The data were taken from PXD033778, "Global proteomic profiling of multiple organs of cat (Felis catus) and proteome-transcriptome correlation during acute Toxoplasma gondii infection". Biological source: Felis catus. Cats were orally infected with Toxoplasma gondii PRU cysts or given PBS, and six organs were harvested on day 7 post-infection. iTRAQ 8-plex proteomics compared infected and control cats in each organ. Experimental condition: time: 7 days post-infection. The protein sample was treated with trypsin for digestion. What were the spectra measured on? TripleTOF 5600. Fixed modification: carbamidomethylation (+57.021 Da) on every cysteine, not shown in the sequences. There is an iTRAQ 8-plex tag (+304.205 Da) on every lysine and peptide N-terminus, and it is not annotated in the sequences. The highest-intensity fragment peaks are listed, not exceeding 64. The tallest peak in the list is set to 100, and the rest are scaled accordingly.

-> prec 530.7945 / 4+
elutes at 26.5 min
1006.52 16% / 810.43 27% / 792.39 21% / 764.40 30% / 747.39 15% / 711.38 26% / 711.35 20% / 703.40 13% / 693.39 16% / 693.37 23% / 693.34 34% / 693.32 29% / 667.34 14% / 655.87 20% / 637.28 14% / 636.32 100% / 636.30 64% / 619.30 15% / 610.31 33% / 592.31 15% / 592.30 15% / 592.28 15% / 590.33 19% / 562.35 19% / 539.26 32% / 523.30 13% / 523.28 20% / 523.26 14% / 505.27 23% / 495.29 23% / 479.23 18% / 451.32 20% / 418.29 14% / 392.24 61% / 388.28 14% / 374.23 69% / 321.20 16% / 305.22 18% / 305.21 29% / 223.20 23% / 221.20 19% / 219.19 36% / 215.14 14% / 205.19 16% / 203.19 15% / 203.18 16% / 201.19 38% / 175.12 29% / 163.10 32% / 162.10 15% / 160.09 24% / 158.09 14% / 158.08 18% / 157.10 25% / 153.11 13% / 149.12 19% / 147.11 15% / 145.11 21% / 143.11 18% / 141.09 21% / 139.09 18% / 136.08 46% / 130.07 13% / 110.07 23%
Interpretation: SMSTVIEKPSGGYR
Probability correct: 99%
Elemental formula: C78[13C]14H154N24[15N]2O28S | Theoretical neutral mass: 2119.1557 Da | Matched intensity: 25% | Cleavages seen: 6 of 13 | Taxon: Felis catus | Observed mass: 2119.149 Da
Assignments:
392.24  b1
136.08  Y immonium
610.31  b3
539.26  y5
305.21  tag ion
175.12  y1
810.43  b5
505.27  b2-H2O
495.29  a2
655.87  y9^2
523.28  b2
590.33  y8-H2O^2
592.31  b3-H2O
158.09  y1-NH3